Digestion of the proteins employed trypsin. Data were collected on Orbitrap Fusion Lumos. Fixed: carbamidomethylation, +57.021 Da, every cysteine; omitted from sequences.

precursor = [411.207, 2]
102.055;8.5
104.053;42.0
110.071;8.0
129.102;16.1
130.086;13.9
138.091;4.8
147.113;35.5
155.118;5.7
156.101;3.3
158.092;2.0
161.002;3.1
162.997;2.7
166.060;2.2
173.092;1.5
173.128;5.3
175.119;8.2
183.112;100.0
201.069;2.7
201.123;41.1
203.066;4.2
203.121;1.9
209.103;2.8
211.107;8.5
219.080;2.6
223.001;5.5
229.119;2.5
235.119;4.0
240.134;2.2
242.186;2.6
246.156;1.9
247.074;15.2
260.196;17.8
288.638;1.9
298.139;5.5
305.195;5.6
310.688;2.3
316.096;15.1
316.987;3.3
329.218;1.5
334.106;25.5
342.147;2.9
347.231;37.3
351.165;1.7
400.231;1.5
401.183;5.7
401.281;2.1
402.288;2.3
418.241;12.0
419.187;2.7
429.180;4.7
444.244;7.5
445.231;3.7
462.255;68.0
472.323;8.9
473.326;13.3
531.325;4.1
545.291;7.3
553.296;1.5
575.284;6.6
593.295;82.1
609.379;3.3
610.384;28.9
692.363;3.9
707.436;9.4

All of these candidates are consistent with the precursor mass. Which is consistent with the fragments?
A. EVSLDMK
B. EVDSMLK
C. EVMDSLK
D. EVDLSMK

Answer C: EVMDSLK. In terms of matched b and y ions, the counts are 4 for A, 5 for B, 7 for C and 4 for D.

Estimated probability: 99%
Assigned peaks: 147.113 [y1 +K], 260.196 [y2 +L], 347.231 [y3 +S], 462.255 [y4 +D], 593.295 [y5 +M], 692.363 [y6 +V], 229.119 [b2 +EV], 129.102 [y1-H2O], 130.086 [y1-NH3], 242.186 [y2-H2O], 329.218 [y3-H2O], 444.244 [y4-H2O], 445.231 [y4-NH3], 575.284 [y5-H2O], 288.638 [y5-NH3^2], 211.107 [b2-H2O], 342.147 [b3-H2O], 102.055 [a1], 201.123 [a2], 203.066 [int DS], 219.080 [int MD-CO], 247.074 [int MD], 316.096 [int MDS-H2O], 334.106 [int MDS], 104.053 [immonium M]